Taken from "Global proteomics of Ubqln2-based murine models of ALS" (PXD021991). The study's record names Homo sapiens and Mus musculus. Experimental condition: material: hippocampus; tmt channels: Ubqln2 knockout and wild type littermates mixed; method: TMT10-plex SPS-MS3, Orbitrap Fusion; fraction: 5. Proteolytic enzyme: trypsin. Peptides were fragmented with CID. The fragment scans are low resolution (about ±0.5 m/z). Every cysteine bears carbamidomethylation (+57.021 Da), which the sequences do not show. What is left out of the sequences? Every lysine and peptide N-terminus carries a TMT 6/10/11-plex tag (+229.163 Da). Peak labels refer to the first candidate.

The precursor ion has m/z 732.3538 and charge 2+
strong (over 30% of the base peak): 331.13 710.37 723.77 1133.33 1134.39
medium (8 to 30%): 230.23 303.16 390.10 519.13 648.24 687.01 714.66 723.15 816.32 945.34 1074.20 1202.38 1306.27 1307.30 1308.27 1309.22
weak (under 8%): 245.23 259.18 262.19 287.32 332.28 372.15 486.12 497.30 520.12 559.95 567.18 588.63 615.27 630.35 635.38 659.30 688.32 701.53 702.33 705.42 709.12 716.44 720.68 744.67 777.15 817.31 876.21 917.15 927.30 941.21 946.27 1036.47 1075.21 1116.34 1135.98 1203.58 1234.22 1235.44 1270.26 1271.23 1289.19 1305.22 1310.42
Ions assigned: 390.10 is y3 | 519.13 is y4 | 648.24 is y5 | 777.15 is y6 | 876.21 is y7 | 1133.33 is y9 | 567.18 is y9^2 | 331.13 is b1 | 816.32 is b5 | 945.34 is b6 | 1202.38 is b8 | 372.15 is y3-18 | 1116.34 is y9-17 | 927.30 is b6-18 | 303.16 is a1 | 659.30 is a4 | 723.15 is precursor-18^2 | 520.12 is y4 iso1 | 817.31 is b5 iso1 | 946.27 is b6 iso1 | 1134.39 is y9 iso1
Best hit: TPCVEEEQSR
Estimated probability: 0.99
Chemical formula: C56[13C]4H99N16[15N]O23S | Calculated monoisotopic mass: 1462.6925 Da | Intensity explained: 56% | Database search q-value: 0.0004 | Species: Mus musculus | Measured neutral mass: 1462.693 Da | Order not fixed by the main ion series: P2-C3, S9-R10